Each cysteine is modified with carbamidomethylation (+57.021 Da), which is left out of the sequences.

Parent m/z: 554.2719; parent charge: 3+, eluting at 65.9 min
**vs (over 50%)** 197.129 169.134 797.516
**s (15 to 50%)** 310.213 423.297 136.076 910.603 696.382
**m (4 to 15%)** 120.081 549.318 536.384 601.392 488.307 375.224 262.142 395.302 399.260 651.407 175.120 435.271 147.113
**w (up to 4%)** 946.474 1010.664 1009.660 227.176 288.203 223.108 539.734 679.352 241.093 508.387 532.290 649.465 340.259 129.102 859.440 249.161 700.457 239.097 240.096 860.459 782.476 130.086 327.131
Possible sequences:
  LNETEGASYFNFLR (prob. 0.99)
Chemical formula: C75H109N19O24; Monoisotopic mass: 1659.7893 Da; Precursor error: +2.8 ppm; Bond coverage: 7 of 13; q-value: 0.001; Source protein: Oligopeptide ABC transporter, periplasmic oligopeptide-binding protein (BruAb2_0684, Q577U3); Protein positions: 401-414; Measured neutral mass: 1659.794 Da
Fragment annotation:
120.081: imm. F
136.076: imm. Y
175.120: y1
288.203: y2
435.271: y3
532.290: y4-NH3
549.318: y4
679.352: y5-NH3
696.382: y5
859.440: y6
946.474: y7

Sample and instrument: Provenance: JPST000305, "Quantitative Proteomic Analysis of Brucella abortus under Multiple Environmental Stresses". The biological source of the sample is Brucella abortus. Experimental condition: strain: 104-M; material: cells. Proteolytic enzyme: trypsin. Recorded on Q Exactive.